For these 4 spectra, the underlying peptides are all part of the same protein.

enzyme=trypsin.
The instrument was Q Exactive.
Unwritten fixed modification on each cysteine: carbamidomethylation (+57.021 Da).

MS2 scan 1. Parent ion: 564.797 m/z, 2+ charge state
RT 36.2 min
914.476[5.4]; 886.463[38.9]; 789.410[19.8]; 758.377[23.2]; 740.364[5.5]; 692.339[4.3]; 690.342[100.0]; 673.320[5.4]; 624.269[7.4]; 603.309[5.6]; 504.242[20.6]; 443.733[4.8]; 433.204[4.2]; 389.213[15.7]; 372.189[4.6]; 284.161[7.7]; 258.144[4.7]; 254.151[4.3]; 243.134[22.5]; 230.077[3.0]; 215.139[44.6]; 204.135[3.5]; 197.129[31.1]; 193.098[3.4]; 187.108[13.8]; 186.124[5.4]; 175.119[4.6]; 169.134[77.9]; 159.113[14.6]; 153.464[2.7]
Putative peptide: LEPVSVDNQK - 0.99
Matched peaks: 389.213 (y3), 504.242 (y4), 603.309 (y5), 690.342 (y6), 789.410 (y7), 886.463 (y8), 443.733 (y8^2+), 243.134 (b2), 258.144 (y2-NH3), 372.189 (y3-NH3), 673.320 (y6-NH3), 215.139 (a2), 159.113 (int VS-CO), 169.134 (int PV-CO), 187.108 (int VS), 197.129 (int PV), 230.077 (int DN), 284.161 (int PVS)

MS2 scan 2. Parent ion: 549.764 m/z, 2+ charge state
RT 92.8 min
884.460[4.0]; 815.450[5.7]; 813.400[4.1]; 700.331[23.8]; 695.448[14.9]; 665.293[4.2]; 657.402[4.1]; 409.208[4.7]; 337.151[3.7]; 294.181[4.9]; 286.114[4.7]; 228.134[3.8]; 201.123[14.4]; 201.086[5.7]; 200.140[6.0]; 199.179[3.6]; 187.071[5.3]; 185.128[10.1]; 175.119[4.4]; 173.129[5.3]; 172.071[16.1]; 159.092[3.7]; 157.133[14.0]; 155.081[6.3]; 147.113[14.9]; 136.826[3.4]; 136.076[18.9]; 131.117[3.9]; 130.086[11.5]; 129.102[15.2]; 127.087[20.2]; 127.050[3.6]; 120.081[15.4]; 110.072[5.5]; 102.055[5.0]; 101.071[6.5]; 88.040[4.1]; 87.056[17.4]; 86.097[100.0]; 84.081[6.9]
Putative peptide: GNNIYQDFK - 0.99
Matched peaks: 147.113 (y1), 294.181 (y2), 409.208 (y3), 700.331 (y5), 813.400 (y6), 172.071 (b2), 286.114 (b3), 129.102 (y1-H2O), 130.086 (y1-NH3), 200.140 (int NI-CO), 228.134 (int NI), 84.081 (imm K-NH3), 86.097 (imm L/I), 87.056 (imm N), 88.040 (imm D), 101.071 (imm Q), 120.081 (imm F), 136.076 (imm Y)

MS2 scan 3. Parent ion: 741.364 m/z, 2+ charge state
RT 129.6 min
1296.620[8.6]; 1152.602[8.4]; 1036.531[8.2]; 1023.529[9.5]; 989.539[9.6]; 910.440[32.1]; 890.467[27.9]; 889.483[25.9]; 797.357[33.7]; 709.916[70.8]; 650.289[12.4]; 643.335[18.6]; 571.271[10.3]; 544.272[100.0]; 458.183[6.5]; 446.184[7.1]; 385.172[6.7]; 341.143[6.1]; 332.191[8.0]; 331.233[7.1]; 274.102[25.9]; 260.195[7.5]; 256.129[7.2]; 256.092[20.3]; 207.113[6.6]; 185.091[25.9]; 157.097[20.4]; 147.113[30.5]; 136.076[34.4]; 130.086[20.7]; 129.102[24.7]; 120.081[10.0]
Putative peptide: GDTATFFVVPDQGK - 0.99
Matched peaks: 147.113 (y1), 332.191 (y3), 544.272 (y5), 643.335 (y6), 889.483 (y8), 1036.531 (y9), 274.102 (b3), 446.184 (b5), 129.102 (y1-H2O), 130.086 (y1-NH3), 256.092 (b3-H2O), 341.143 (int PDQ), 120.081 (imm F)

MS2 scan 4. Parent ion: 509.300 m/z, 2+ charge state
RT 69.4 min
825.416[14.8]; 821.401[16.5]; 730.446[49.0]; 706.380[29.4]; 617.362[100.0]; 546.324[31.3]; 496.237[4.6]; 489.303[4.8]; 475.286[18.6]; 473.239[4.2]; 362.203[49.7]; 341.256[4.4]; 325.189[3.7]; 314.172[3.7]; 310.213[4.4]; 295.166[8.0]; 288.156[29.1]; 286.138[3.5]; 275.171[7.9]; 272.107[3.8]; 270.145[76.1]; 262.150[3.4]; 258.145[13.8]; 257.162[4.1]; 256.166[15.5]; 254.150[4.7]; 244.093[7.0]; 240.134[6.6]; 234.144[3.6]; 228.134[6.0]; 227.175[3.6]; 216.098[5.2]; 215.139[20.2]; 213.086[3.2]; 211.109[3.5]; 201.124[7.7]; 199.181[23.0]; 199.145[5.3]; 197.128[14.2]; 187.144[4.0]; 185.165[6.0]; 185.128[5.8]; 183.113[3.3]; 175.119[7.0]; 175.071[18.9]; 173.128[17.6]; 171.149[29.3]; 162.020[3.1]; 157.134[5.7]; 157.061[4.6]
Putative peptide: SSLIAAISQK - 0.99
Matched peaks: 275.171 (y2), 362.203 (y3), 475.286 (y4), 546.324 (y5), 617.362 (y6), 730.446 (y7), 175.071 (b2), 288.156 (b3), 257.162 (y2-H2O), 258.145 (y2-NH3), 157.061 (b2-H2O), 270.145 (b3-H2O), 157.134 (int IA-CO), 173.128 (int SL-CO), 183.113 (int SL-H2O), 185.128 (int IA), 199.181 (int LI-CO), 201.124 (int SL), 216.098 (int SQ), 227.175 (int LI), 256.166 (int IAA)

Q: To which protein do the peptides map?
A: PsbP C-terminal domain-containing protein (THAPSDRAFT_2770, B8BVA7, Thalassiosira pseudonana).

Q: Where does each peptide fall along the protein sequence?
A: GDTATFFVVPDQGK (177-190), SSLIAAISQK (204-213), GNNIYQDFK (214-222), LEPVSVDNQK (226-235).

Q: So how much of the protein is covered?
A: A total of 43 of 315 residues (14%).